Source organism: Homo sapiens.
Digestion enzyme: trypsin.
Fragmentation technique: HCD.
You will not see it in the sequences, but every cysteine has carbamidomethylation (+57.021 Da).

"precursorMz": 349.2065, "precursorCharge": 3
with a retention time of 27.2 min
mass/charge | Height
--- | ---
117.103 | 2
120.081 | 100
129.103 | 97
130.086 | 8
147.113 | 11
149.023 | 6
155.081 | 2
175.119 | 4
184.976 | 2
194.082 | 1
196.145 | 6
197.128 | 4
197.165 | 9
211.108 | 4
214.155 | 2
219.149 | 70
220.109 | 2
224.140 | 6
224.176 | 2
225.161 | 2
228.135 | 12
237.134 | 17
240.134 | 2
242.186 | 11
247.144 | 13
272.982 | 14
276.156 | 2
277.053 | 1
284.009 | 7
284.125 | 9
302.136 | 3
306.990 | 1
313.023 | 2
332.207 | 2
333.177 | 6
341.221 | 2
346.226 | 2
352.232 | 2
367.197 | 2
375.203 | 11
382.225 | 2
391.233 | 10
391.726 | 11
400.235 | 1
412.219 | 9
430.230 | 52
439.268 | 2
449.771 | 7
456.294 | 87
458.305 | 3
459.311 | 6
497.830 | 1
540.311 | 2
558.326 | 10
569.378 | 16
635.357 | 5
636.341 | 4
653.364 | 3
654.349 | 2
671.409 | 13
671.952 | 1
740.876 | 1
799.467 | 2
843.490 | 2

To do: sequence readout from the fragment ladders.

A neutral mass of 1044.598 Da follows from the precursor at m/z 349.2065 with charge 3+.

We read the y series from the C-terminus, starting from water plus a proton (19.018):
y1 147.113: +128.095 = K
y2 276.156: +129.043 = E
y3 333.177: +57.021 = G
y4 430.230: +97.053 = P
y5 558.326: +128.096 = K
y6 671.409: +113.083 = L/I
y7 799.467: +128.058 = Q
Mass difference, last y ion to MH+: 246.14 = a gap that fits F + V (order open)

Reading the b ions from the N-terminus, with a proton (1.007) as the start:
b2 247.144: +246.137 = a gap that fits F + V (order open)
b3 375.203: +128.059 = Q

Result: (246.137 Da)QLKPGEK, incomplete where a mass is shown. I and L are not distinguished.

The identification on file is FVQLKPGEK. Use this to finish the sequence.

- FV: calculated 246.137, observed 246.137
Calculated mass 1044.597 Da; observed 1044.598 Da.

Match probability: 99%
Peak annotations: 120.081 -> imm(F), 129.103 -> y1-H2O, 219.149 -> a2, 430.230 -> y4, 247.144 -> b2, 671.409 -> y6, 228.135 -> int VQ, 147.113 -> y1, 375.203 -> b3, 242.186 -> int LK, 391.726 -> y7-NH3^2, 558.326 -> y5, 391.233 -> y7-H2O^2, 284.125 -> int PGE, 412.219 -> y4-H2O, 130.086 -> y1-NH3, 449.771 -> y8^2, 333.177 -> y3, 155.081 -> int PG, 276.156 -> y2, 341.221 -> int VQL, 799.467 -> y7, 540.311 -> y5-H2O, 400.235 -> y7^2